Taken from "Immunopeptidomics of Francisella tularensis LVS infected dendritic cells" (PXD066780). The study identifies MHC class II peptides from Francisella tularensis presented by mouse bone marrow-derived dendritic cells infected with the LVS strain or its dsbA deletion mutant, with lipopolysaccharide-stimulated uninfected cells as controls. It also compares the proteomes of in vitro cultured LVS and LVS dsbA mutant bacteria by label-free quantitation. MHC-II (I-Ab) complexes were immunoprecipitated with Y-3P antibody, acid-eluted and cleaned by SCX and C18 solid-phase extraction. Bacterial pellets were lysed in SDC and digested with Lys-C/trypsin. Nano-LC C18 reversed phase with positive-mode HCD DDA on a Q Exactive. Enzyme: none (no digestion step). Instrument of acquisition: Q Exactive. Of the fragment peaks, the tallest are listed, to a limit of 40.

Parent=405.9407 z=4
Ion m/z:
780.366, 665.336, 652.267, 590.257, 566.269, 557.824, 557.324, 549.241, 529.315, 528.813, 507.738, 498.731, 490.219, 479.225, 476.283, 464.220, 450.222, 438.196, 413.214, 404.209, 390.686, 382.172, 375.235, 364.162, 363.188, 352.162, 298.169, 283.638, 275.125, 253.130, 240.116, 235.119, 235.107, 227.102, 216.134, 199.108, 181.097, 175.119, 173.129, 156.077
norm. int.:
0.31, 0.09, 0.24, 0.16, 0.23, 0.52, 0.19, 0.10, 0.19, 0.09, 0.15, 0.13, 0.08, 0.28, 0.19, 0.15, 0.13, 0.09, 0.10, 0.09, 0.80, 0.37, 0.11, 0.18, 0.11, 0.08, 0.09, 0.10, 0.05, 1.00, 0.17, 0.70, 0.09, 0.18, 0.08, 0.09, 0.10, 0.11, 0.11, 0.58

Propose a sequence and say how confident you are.
#1 KGQDHVDFSQPEPH (confident)

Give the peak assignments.
y1+ (156.077) | int. PE-CO (199.108) | int. PE (227.102) | int. FS (235.107) | y2-H2O+ (235.119) | y4++ (240.116) | y2+ (253.130) | b5-NH3++ (275.125) | b5++ (283.638) | int. DHV (352.162) | y3-H2O+ (364.162) | y3+ (382.172) | b7++ (390.686) | b8++ (464.220) | y4+ (479.225) | b9-H2O++ (498.731) | b9++ (507.738) | b5-NH3+ (549.241) | b5+ (566.269) | y5-NH3+ (590.257) | b6+ (665.336) | b7+ (780.366)

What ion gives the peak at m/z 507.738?
At m/z 507.738 the ion is b9++, which denotes the first 9 residues (KGQDHVDFS), charge 2+.

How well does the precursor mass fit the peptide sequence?
From the calculated m/z, 405.9405, an error of +0.5 ppm follows.

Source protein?
Semaphorin-7A (Sema7a, Q9QUR8, Mus musculus), residues 59 to 72.